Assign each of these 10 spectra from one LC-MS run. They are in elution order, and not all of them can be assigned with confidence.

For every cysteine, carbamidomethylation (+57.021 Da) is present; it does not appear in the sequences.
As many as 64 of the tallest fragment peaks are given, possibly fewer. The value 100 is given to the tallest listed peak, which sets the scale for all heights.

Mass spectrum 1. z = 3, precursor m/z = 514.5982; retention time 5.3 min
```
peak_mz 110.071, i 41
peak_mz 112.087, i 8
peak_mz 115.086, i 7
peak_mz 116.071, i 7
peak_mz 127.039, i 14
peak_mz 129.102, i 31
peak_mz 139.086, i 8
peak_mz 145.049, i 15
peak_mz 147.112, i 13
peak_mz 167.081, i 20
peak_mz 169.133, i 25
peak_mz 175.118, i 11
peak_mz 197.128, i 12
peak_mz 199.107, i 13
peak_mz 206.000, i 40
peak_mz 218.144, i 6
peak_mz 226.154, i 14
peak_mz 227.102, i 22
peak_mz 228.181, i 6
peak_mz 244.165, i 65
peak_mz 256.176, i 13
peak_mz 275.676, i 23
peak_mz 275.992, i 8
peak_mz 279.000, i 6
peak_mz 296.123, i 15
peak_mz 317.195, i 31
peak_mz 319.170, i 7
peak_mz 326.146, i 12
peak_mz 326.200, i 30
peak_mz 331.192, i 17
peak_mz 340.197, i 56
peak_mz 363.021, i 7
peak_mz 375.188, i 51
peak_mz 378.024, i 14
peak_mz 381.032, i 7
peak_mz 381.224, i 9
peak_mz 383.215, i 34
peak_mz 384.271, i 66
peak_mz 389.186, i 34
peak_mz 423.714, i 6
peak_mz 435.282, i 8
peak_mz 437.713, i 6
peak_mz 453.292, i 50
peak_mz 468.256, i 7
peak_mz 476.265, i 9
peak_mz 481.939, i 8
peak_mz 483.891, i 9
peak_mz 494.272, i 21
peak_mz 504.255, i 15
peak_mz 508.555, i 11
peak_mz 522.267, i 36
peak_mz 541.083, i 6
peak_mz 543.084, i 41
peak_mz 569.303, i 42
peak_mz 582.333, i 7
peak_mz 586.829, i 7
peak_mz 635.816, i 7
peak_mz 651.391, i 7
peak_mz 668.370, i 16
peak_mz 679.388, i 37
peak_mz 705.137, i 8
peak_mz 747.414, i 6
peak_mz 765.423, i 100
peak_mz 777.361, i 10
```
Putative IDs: {"RVKS(+79.97)PEPVTSHPK": "98%"}
Modifications: phosphorylation on S4 | Precursor mass error: -2.3 ppm | Protein match: Titin (Ttn, A2ASS6)
Matched peaks:
- 147.112: y1
- 244.165: y2
- 381.224: y3
- 468.256: y4
- 569.303: y5
- 668.370: y6
- 765.423: y7
- 383.215: y7++
- 256.176: b2
- 384.271: b3
- 777.361: b6
- 389.186: b6++
- 437.713: b7++
- 129.102: y1-H2O
- 226.154: y2-H2O
- 747.414: y7-H2O
- 453.292: b4-H3PO4
- 275.676: b5-H3PO4++
- 679.388: b6-H3PO4
- 340.197: b6-H3PO4++
- 228.181: a2
- 481.939: precursor-H3PO4+++
- 169.133: int PV-CO
- 197.128: int PV
- 199.107: int PE-CO
- 227.102: int PE
- 326.146: int TSH
- 522.267: int PVTSH
- 110.071: imm. H
- 112.087: imm. R-NH3

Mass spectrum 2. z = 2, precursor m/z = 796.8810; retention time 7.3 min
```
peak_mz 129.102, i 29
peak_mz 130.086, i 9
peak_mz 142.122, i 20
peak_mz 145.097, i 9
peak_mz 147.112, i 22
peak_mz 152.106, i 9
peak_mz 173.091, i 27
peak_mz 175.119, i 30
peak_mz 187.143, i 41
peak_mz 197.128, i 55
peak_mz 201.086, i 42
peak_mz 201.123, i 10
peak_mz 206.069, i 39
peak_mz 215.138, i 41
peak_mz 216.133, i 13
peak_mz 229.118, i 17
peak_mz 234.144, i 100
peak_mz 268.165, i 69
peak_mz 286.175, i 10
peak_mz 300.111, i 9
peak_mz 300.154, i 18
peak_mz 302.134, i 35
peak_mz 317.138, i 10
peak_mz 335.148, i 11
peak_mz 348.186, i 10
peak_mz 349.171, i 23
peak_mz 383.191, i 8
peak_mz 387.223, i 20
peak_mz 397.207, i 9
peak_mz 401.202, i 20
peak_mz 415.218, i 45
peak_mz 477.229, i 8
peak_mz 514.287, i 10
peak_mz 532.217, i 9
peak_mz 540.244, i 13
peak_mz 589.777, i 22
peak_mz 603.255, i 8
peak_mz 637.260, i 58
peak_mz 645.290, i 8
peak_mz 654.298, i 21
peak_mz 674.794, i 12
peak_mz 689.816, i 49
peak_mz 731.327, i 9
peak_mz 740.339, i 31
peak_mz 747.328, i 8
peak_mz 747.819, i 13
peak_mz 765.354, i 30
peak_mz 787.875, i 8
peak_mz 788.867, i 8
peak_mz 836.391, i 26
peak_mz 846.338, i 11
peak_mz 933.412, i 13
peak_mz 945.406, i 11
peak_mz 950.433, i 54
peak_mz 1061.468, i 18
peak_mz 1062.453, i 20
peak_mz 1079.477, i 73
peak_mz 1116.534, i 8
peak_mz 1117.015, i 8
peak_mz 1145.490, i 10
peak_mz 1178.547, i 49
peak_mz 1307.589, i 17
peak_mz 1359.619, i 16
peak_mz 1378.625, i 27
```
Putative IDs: {"LTAEVENAKCQN(+0.98)SK": "95%"}
Modifications: deamidation on N12 | Precursor mass error: -2.3 ppm
Matched peaks:
- 147.112: y1
- 234.144: y2
- 349.171: y3
- 477.229: y4
- 637.260: y5
- 765.354: y6
- 836.391: y7
- 950.433: y8
- 1079.477: y9
- 540.244: y9++
- 1178.547: y10
- 589.777: y10++
- 1307.589: y11
- 654.298: y11++
- 1378.625: y12
- 689.816: y12++
- 740.339: y13++
- 215.138: b2
- 286.175: b3
- 415.218: b4
- 514.287: b5
- 1116.534: b10
- 1359.619: b12
- 129.102: y1-H2O
- 130.086: y1-NH3
- 216.133: y2-H2O
- 933.412: y8-NH3
- 1061.468: y9-H2O
- 1062.453: y9-NH3
- 645.290: y11-H2O++
- 197.128: b2-H2O
- 268.165: b3-H2O
- 397.207: b4-H2O
- 187.143: a2
- 387.223: a4
- 787.875: precursor-H2O++
- 145.097: int TA-CO
- 173.091: int TA
- 201.086: int AE
- 201.123: int EV-CO
- 229.118: int EV
- 300.154: int AEV
- 302.134: int TAE
- 401.202: int TAEV
- 532.217: int KCQN(+0.98)

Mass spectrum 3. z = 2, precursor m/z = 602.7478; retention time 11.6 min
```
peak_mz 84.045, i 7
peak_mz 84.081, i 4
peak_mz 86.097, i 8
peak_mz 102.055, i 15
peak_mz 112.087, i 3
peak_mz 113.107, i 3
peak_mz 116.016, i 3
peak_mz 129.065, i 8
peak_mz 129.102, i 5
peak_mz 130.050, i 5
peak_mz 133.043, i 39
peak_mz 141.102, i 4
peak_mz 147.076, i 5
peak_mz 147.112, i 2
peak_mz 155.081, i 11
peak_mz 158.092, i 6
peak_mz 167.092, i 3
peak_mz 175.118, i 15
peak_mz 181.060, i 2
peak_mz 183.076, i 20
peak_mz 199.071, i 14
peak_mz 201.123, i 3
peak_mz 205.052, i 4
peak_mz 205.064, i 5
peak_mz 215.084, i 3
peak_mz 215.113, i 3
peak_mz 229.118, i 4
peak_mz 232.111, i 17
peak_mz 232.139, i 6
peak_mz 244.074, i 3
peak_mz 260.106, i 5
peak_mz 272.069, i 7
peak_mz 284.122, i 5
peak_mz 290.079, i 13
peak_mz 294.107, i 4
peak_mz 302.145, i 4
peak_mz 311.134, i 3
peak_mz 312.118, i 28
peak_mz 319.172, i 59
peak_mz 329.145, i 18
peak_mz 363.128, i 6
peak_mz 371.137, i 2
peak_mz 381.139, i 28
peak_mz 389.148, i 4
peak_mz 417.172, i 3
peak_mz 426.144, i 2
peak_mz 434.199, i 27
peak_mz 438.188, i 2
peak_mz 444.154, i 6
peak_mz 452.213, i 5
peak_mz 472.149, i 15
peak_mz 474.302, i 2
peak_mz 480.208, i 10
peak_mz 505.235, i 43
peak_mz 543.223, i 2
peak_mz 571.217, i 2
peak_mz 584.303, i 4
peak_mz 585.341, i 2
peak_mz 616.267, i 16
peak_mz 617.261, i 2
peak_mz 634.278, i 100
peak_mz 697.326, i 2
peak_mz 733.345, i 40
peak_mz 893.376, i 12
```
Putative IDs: {"EAE(-18.01)CVEADSGR": "50%", "E(-18.01)AECVEADSGR": "35%"}
The peaks do not settle the modification site.
Matched peaks (top candidate):
- 175.118: y1
- 232.139: y2
- 319.172: y3
- 434.199: y4
- 505.235: y5
- 634.278: y6
- 733.345: y7
- 893.376: y8
- 312.118: b3
- 472.149: b4
- 571.217: b5
- 158.092: y1-NH3
- 215.113: y2-NH3
- 302.145: y3-NH3
- 417.172: y4-NH3
- 616.267: y6-H2O
- 438.188: y8-H2O++
- 183.076: b2-H2O
- 294.107: b3-H2O
- 102.055: a1
- 284.122: a3
- 444.154: a4
- 543.223: a5
- 201.123: int VE-CO
- 229.118: int VE
- 232.111: int CV-CO
- 244.074: int E(-18.01)C-CO
- 260.106: int CV
- 272.069: int E(-18.01)C
- 371.137: int E(-18.01)CV
- 389.148: int CVE
- 84.045: imm. E-H2O
- 112.087: imm. R-NH3
- 133.043: imm. C(cam)

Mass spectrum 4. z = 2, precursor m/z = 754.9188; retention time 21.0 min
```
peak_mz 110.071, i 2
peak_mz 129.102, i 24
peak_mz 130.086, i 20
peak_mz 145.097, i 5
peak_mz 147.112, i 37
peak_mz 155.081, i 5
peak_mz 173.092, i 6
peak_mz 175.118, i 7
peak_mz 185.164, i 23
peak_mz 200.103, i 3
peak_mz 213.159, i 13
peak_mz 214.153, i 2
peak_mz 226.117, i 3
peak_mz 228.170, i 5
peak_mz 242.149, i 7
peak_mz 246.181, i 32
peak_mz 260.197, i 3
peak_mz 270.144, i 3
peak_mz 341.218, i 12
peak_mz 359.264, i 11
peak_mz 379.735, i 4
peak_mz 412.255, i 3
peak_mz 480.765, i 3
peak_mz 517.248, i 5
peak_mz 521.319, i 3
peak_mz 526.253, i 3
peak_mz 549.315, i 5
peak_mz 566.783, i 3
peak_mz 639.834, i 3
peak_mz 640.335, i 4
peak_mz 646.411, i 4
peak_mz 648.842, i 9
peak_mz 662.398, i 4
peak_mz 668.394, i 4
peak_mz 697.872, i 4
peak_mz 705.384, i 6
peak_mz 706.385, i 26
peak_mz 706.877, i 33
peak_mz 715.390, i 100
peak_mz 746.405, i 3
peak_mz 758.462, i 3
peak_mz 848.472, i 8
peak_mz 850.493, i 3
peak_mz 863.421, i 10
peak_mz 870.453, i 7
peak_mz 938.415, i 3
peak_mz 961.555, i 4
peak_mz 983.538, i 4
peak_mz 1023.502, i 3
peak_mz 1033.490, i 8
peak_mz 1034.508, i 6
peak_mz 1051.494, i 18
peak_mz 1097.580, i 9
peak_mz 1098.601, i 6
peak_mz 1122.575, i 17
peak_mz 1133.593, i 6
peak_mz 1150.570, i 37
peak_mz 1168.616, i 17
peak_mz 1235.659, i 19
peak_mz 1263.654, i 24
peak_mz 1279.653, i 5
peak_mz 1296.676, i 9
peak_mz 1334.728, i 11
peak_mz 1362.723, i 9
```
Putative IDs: {"VLQANISDTSVIVK with a sodium ion in place of a proton (+21.982 Da); the site is not settled": "90%"}
Matched peaks:
- 147.112: y1
- 246.181: y2
- 359.264: y3
- 646.411: y6
- 870.453: y8
- 983.538: y9
- 1097.580: y10
- 1168.616: y11
- 1296.676: y12
- 648.842: y12++
- 705.384: y13++
- 213.159: b2
- 341.218: b3
- 412.255: b4
- 863.421: b8
- 1051.494: b10
- 1150.570: b11
- 1263.654: b12
- 1362.723: b13
- 129.102: y1-H2O
- 130.086: y1-NH3
- 228.170: y2-H2O
- 1279.653: y12-NH3
- 639.834: y12-H2O++
- 1033.490: b10-H2O
- 185.164: a2
- 1023.502: a10
- 1122.575: a11
- 1235.659: a12
- 1334.728: a13
- 746.405: precursor-NH3++
- 200.103: int QA
- 214.153: int LQ-CO
- 242.149: int LQ
- 640.335: y12-H2O++ isotope

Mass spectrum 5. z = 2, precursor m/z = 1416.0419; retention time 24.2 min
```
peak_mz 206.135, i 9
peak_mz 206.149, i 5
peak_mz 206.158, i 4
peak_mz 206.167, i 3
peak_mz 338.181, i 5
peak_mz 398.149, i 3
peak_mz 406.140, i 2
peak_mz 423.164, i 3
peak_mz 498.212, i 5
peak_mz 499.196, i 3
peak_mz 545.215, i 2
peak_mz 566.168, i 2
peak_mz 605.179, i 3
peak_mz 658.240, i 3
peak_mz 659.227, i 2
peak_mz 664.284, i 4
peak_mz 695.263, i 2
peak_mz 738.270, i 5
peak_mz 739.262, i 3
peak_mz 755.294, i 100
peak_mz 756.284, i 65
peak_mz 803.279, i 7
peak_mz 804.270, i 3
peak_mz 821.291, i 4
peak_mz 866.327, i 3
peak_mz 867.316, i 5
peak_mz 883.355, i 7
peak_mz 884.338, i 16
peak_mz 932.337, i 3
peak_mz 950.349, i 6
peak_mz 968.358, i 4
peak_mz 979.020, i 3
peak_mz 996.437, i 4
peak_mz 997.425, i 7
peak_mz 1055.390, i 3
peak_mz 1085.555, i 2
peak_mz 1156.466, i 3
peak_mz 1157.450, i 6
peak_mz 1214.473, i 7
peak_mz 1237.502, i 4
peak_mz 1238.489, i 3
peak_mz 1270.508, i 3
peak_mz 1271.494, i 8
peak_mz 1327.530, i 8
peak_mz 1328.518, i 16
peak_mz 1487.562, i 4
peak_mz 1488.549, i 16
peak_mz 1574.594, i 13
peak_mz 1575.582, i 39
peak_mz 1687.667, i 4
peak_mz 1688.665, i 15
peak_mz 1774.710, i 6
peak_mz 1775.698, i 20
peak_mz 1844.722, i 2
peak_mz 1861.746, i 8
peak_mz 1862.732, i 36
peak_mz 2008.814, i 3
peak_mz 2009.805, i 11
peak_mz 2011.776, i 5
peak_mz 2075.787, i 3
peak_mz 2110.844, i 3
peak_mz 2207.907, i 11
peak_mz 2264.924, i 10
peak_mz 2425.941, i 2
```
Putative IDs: {"TGSCCGPTFSSLSCGGGCLQ(+0.98)PCCYR with an M+1 precursor": "90%"}
Modifications: deamidation on Q20
Matched peaks:
- 338.181: y2
- 498.212: y3
- 658.240: y4
- 755.294: y5
- 884.338: y6
- 997.425: y7
- 1157.450: y8
- 1214.473: y9
- 1271.494: y10
- 1328.518: y11
- 1488.549: y12
- 1575.582: y13
- 1688.665: y14
- 1775.698: y15
- 1862.732: y16
- 2009.805: y17
- 2110.844: y18
- 2207.907: y19
- 2264.924: y20
- 406.140: b4
- 566.168: b5
- 821.291: b8
- 968.358: b9
- 1055.390: b10
- 2075.787: b20
- 738.270: y5-NH3
- 867.316: y6-NH3
- 1844.722: y16-H2O
- 605.179: b6-H2O
- 803.279: b8-H2O
- 950.349: b9-H2O
- 1237.502: b12-H2O

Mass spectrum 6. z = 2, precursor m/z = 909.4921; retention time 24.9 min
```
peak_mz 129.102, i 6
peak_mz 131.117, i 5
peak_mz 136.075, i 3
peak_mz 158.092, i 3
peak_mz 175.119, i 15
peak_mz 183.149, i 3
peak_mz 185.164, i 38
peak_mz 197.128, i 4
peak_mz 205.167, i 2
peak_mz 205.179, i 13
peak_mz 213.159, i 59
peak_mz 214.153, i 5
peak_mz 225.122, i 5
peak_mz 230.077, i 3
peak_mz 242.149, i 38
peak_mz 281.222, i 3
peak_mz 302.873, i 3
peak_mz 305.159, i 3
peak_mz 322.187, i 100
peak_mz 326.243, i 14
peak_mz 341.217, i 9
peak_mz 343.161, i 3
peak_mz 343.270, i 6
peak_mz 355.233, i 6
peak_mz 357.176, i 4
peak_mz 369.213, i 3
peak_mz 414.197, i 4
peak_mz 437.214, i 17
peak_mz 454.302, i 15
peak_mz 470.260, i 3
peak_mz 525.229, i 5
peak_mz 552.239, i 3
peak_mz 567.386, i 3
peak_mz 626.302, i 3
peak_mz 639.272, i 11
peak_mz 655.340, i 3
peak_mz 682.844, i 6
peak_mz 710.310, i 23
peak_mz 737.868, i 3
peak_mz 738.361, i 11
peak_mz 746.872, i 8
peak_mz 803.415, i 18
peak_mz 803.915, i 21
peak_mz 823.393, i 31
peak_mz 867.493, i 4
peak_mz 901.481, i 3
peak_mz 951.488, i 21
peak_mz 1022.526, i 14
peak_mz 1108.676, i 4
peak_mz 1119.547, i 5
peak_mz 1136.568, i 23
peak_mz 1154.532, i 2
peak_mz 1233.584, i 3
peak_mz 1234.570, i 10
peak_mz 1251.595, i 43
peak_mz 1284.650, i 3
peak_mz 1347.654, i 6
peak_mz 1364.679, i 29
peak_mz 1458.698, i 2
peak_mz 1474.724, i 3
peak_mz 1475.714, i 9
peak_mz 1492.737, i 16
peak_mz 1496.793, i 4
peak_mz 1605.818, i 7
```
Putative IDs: unidentified

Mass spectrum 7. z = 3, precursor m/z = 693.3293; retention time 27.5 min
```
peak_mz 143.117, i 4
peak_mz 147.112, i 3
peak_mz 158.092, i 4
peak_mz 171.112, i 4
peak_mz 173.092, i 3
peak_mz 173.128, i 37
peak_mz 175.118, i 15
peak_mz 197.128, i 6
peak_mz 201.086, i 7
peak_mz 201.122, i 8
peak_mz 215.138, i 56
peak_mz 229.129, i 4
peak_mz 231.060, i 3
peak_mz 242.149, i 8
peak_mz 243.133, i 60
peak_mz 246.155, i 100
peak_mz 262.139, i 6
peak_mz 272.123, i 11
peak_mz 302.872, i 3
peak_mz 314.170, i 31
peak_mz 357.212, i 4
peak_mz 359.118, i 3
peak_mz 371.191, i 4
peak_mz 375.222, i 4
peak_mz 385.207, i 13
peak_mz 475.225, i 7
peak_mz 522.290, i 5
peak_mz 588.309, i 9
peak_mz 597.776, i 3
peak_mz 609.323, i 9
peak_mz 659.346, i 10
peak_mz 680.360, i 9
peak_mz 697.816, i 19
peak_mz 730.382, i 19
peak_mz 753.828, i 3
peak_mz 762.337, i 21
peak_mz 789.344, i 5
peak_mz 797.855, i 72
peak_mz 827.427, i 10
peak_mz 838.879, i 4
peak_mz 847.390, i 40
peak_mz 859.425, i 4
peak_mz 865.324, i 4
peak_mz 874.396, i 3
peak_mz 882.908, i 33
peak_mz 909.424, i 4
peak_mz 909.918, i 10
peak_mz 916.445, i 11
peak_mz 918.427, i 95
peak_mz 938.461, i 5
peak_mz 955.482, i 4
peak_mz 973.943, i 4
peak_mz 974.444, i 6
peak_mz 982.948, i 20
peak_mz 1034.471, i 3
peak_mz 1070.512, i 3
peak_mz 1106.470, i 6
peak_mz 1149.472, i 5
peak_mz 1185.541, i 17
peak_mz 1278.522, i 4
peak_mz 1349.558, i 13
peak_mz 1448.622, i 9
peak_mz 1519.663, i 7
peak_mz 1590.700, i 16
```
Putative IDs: {"LEAAVAEAEQQGEAALNDAR, carrying a sodium ion in place of a proton (+21.982 Da) at an undetermined site": "90%"}
Matched peaks:
- 175.118: y1
- 246.155: y2
- 475.225: y4
- 588.309: y5
- 659.346: y6
- 730.382: y7
- 859.425: y8
- 916.445: y9
- 697.816: y13++
- 762.337: y14++
- 797.855: y15++
- 847.390: y16++
- 882.908: y17++
- 918.427: y18++
- 982.948: y19++
- 243.133: b2
- 314.170: b3
- 385.207: b4
- 1034.471: b10
- 158.092: y1-NH3
- 229.129: y2-NH3
- 753.828: y14-NH3++
- 789.344: y15-NH3++
- 838.879: y16-NH3++
- 874.396: y17-NH3++
- 909.424: y18-H2O++
- 909.918: y18-NH3++
- 973.943: y19-H2O++
- 215.138: a2
- 357.212: a4
- 143.117: int AV-CO
- 171.112: int AV
- 173.092: int EA-CO
- 201.086: int EA
- 242.149: int AAV
- 272.123: int EAA
- 371.191: int EAAV
- 974.444: y19-H2O++ isotope

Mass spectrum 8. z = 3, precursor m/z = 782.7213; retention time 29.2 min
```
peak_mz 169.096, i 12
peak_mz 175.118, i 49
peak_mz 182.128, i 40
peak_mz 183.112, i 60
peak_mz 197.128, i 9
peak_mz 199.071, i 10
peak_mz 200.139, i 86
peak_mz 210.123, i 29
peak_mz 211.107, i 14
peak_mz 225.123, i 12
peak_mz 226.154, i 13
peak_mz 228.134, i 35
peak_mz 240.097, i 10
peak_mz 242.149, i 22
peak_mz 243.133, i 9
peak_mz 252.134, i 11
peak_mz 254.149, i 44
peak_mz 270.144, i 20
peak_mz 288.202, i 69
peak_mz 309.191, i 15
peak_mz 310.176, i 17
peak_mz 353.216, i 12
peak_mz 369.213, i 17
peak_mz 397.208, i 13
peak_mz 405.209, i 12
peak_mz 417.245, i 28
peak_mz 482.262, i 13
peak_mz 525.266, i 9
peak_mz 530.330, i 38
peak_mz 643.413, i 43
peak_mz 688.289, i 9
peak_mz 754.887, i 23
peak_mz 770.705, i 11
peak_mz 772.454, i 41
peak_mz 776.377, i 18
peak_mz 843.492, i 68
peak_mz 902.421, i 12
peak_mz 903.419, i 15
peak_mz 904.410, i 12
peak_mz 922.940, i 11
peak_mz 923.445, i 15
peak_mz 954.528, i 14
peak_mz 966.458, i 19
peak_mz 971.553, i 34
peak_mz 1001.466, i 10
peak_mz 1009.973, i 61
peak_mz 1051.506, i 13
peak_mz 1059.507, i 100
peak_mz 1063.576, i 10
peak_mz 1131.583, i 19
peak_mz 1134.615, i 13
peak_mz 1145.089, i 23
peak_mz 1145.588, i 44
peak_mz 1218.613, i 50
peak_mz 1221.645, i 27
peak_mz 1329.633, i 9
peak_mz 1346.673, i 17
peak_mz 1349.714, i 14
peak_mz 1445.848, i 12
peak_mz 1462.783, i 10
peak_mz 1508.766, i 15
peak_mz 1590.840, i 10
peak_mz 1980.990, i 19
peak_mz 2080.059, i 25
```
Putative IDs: no reliable match

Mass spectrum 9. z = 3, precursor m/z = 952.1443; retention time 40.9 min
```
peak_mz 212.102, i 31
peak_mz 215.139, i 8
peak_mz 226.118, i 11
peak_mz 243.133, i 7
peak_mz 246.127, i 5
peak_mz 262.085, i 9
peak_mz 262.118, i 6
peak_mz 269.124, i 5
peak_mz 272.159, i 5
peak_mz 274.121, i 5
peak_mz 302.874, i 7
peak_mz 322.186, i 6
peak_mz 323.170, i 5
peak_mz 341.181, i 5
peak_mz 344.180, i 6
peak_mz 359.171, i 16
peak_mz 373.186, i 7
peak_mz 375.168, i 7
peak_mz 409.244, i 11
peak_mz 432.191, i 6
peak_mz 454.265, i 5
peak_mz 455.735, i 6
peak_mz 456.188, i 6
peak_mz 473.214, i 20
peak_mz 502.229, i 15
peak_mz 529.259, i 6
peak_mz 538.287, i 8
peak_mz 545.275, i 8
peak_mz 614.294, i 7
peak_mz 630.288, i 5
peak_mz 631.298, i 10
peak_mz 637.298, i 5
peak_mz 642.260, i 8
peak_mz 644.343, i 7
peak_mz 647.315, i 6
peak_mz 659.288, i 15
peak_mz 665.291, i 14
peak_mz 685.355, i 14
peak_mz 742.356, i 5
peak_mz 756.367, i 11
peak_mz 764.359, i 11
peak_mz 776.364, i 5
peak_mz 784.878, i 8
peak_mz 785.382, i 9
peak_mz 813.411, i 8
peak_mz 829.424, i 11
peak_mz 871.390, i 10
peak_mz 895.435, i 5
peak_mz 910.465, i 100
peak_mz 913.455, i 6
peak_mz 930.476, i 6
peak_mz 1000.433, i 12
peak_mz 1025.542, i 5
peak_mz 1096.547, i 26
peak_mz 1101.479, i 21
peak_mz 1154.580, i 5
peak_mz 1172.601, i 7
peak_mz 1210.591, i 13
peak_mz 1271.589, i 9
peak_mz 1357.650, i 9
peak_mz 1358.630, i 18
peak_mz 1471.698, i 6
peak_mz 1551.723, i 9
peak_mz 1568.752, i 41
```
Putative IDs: {"GITCVINATIEIPNFNWPQFEYVK with an M+1 precursor": "98%"}
Modifications: only the fixed ones | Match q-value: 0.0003 | Protein match: Dual specificity protein phosphatase 14 (Dusp14, Q9JLY7)
Matched peaks:
- 409.244: y3
- 538.287: y4
- 685.355: y5
- 813.411: y6
- 910.465: y7
- 455.735: y7++
- 1096.547: y8
- 1210.591: y9
- 1357.650: y10
- 1471.698: y11
- 1568.752: y12
- 784.878: y12++
- 272.159: b3
- 432.191: b4
- 644.343: b6
- 829.424: b8
- 930.476: b9
- 1172.601: b11
- 1551.723: y12-NH3
- 776.364: y12-NH3++
- 1025.542: b10-H2O
- 1154.580: b11-H2O
- 212.102: int PN
- 215.139: int IT
- 226.118: int PQ
- 243.133: int IE
- 262.085: int TC
- 262.118: int NF
- 344.180: int TIE
- 359.171: int PNF
- 373.186: int PQF
- 375.168: int ITC
- 473.214: int PNFN
- 502.229: int PQFE
- 665.291: int PQFEY
- 764.359: int PQFEYV
- 785.382: y12++ isotope

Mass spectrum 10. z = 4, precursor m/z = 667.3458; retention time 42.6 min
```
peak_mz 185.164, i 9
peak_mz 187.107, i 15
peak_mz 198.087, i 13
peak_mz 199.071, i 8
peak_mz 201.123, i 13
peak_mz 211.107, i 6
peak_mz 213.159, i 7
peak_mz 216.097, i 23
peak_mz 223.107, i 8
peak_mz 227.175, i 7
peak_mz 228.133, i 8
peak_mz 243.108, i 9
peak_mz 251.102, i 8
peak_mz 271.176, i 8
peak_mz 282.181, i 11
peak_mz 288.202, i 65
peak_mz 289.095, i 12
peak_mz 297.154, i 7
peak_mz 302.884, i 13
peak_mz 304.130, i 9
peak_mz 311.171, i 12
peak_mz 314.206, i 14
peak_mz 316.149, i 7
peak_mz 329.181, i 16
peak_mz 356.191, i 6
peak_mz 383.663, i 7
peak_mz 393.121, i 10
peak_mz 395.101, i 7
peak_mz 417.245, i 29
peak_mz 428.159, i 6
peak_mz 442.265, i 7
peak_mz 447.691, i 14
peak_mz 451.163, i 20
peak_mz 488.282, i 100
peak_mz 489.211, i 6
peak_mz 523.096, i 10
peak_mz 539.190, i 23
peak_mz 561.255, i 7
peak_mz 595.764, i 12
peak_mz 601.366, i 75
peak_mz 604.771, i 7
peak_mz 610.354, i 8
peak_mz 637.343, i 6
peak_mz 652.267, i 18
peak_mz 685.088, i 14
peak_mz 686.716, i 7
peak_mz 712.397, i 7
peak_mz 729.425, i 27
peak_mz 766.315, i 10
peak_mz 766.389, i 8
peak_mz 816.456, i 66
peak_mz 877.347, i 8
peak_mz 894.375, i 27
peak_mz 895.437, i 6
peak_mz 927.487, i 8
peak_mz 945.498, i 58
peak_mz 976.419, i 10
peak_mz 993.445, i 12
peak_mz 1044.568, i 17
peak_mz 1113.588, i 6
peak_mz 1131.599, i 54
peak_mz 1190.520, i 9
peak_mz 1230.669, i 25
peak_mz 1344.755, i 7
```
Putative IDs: {"YSCQLNQVQSLIVSVESQLAEIR with an M+2 precursor": "99%"}
Modifications: only the fixed ones | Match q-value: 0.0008
Matched peaks:
- 288.202: y2
- 417.245: y3
- 488.282: y4
- 601.366: y5
- 729.425: y6
- 816.456: y7
- 945.498: y8
- 1044.568: y9
- 1131.599: y10
- 1230.669: y11
- 251.102: b2
- 539.190: b4
- 766.315: b6
- 894.375: b7
- 993.445: b8
- 271.176: y2-NH3
- 712.397: y6-NH3
- 927.487: y8-H2O
- 1113.588: y10-H2O
- 393.121: b3-H2O
- 877.347: b7-NH3
- 976.419: b8-NH3
- 1190.520: b10-H2O
- 223.107: a2
- 185.164: int IV-CO
- 187.107: int VS
- 198.087: int QS-H2O
- 201.123: int SL
- 213.159: int IV
- 216.097: int QS
- 227.175: int LI
- 228.133: int LN
- 243.108: int NQ
- 289.095: int CQ
- 311.171: int QSL-H2O
- 314.206: int SLI
- 316.149: int SVE
- 329.181: int QSL
- 356.191: int QLN
- 442.265: int QSLI
- 489.211: int SCQL

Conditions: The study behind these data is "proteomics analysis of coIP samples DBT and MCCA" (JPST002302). Sample from Mus musculus. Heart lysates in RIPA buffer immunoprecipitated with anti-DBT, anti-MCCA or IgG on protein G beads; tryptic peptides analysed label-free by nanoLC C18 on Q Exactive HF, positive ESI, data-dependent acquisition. Experimental condition: treatment: anti-MCCA antibody pull-down. Peptides were produced with trypsin as the protease. Dissociation method: HCD.